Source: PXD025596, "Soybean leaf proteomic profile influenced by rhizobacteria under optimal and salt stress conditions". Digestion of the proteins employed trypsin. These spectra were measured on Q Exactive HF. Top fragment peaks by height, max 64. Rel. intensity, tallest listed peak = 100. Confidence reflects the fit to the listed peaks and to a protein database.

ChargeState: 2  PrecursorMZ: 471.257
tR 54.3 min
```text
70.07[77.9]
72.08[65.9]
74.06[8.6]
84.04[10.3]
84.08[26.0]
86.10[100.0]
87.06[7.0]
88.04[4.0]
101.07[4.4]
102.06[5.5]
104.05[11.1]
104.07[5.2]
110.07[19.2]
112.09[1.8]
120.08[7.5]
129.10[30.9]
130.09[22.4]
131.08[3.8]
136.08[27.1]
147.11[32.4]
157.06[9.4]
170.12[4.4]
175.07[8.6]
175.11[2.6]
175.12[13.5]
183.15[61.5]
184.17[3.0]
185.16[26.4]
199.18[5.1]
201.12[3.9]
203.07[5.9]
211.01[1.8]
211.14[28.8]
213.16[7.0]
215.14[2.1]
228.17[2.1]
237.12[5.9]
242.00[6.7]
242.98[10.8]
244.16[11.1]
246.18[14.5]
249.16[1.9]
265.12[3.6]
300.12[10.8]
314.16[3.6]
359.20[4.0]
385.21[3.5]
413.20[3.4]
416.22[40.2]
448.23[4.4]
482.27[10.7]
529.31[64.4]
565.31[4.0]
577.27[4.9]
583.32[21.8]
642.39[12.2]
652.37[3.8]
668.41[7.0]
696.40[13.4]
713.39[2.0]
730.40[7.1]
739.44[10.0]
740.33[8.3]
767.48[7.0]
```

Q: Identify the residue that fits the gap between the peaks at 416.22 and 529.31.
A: Gap of 113.09 observed, consistent with residue mass 113.08 for leucine or isoleucine (L/I).

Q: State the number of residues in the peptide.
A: The peptide has 9 residues.

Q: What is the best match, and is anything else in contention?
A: SDPILGPSR
Posterior probability: 0.99

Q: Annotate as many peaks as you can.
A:
  70.07 immonium P
  86.10 immonium L/I
  88.04 immonium D
  112.09 immonium R-NH3
  175.07 a2
  175.12 y1
  203.07 b2
  300.12 b3
  359.20 y3
  385.21 a4
  413.20 b4
  416.22 y4
  529.31 y5
  642.39 y6
  739.44 y7